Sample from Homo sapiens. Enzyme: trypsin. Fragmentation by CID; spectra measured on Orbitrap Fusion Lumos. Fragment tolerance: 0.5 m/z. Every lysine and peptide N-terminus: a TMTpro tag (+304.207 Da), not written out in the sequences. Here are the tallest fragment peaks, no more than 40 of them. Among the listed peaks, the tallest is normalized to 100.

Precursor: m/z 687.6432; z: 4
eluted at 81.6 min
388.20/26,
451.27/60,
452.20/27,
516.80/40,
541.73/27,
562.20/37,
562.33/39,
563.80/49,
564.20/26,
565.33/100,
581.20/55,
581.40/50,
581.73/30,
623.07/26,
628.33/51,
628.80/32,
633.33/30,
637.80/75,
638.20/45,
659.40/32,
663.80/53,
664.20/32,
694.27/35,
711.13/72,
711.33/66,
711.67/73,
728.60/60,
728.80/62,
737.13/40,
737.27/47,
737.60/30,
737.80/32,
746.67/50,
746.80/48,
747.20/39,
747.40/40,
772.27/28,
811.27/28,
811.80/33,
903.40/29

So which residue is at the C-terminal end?
The residue is lysine (K).

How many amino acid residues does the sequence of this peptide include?
Residues: 15.

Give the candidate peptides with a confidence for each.
* LIQLMEEIM(ox)AEKENK: very strong

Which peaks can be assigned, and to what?
451.27 (y1) | 565.33 (y2) | 694.27 (y3) | 564.20 (y4(2+)) | 737.27 (y7(2+)) | 659.40 (b3) | 772.27 (b4) | 903.40 (b5) | 581.20 (b7(2+)) | 637.80 (b8(2+)) | 711.67 (b9(2+)) | 746.80 (b10(2+)) | 811.27 (b11(2+))

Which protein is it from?
Probable ATP-dependent RNA helicase DDX17 (DDX17, Q92841), residues 406 to 420.

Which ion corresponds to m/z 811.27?
mz=811.27; ion=b11(2+); description=the first 11 residues (LIQLMEEIMAE), charge 2+

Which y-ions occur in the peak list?
y1, y2, y3, y4 and y7.